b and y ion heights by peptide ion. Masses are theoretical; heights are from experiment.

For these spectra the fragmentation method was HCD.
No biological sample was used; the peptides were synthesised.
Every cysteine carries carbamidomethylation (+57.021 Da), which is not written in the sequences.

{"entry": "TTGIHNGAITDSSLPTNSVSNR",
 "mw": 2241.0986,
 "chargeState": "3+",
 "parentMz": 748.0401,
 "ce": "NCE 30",
 "mass": [175.119, 203.103, 260.124, 289.162, 376.194, 376.688, 389.196, 433.230, 437.723, 475.262, 483.754, 494.265, 510.267, 541.267, 562.294, 584.783, 624.310, 628.299, 676.337, 681.331, 684.841, 733.368, 752.369, 777.385, 865.453, 874.438, 884.429, 935.456, 987.522, 1074.554, 1081.527, 1161.586, 1168.559, 1255.591, 1276.613, 1368.675, 1377.661],
 "h": [19, 33, 9, 13, 80, 15, 5, 31, 431, 49, 40, 43, 28, 90, 76, 30, 24, 11, 116, 14, 5, 3, 100, 96, 150, 999, 3, 7, 36, 24, 30, 15, 14, 50, 7, 49, 4],
 "assignment": ["y1", "b2", "b3", "y2", "y3", "b8^2+", "y7^2+", "b9^2+", "y8^2+", "y4", "b10^2+", "y9^2+", "b5", "b11^2+", "y5", "b12^2+", "b6", "b13^2+", "y6", "b7", "b14^2+", "b15^2+", "b8", "y7", "b9", "y8", "b18^2+", "y18^2+", "y9", "y10", "b11", "y11", "b12", "b13", "y12", "b14", "y13"]}

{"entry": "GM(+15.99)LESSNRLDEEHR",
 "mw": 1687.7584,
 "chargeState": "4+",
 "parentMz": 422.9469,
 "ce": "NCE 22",
 "mass": [156.593, 175.119, 205.064, 221.114, 285.635, 312.178, 318.148, 385.855, 414.866, 446.203, 457.880, 495.574, 534.763, 578.279, 621.795, 686.316],
 "h": [37, 31, 282, 38, 27, 48, 48, 37, 169, 34, 120, 696, 44, 100, 999, 336],
 "assignment": ["y2^2+", "y1", "b2", "y3^2+", "y4^2+", "y2", "b3", "y9^3+", "y10^3+", "b8^2+", "y11^3+", "y12^3+", "y8^2+", "y9^2+", "y10^2+", "y11^2+"]}

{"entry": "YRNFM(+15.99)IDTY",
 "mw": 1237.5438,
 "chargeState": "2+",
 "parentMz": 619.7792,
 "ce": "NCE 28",
 "mass": [182.081, 283.129, 291.145, 320.172, 364.663, 398.156, 421.205, 434.215, 478.718, 511.240, 529.242, 581.283, 658.275, 728.318, 841.403, 956.429, 1057.477, 1075.488],
 "h": [706, 728, 31, 89, 347, 51, 70, 60, 241, 37, 434, 208, 11, 867, 647, 999, 418, 20],
 "assignment": ["y1", "y2", "b4^2+", "b2", "b5^2+", "y3", "b6^2+", "b3", "b7^2+", "y4", "b8^2+", "b4", "y5", "b5", "b6", "b7", "b8", "y8"]}

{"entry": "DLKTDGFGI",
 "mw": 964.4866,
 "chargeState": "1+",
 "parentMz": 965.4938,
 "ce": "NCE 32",
 "mass": [189.123, 229.118, 336.192, 357.213, 458.261, 508.240, 573.288, 609.288, 630.309, 737.383, 777.378, 834.399, 850.467],
 "h": [101, 114, 266, 253, 999, 235, 506, 958, 156, 583, 215, 75, 197],
 "assignment": ["y2", "b2", "y3", "b3", "b4", "y5", "b5", "y6", "b6", "y7", "b7", "b8", "y8"]}

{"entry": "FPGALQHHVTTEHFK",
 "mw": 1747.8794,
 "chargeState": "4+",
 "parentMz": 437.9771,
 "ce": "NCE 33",
 "mass": [147.113, 216.124, 245.128, 294.181, 302.150, 333.507, 373.187, 381.693, 397.209, 431.240, 444.727, 459.574, 483.253, 499.756, 502.260, 534.611, 560.283, 568.286, 632.315, 661.330, 688.857, 724.376, 751.389, 752.886, 762.378, 861.446, 998.505, 1135.564],
 "h": [714, 192, 138, 961, 31, 205, 52, 104, 108, 816, 37, 115, 58, 579, 310, 153, 273, 699, 179, 519, 339, 148, 115, 560, 999, 611, 462, 118],
 "assignment": ["y1", "y3^2+", "b2", "y2", "b3", "y8^3+", "b4", "y6^2+", "b11^3+", "y3", "b8^2+", "y11^3+", "y12^3+", "y8^2+", "y13^3+", "y14^3+", "y4", "y9^2+", "y10^2+", "y5", "y11^2+", "y12^2+", "b7", "y13^2+", "y6", "y7", "y8", "y9"]}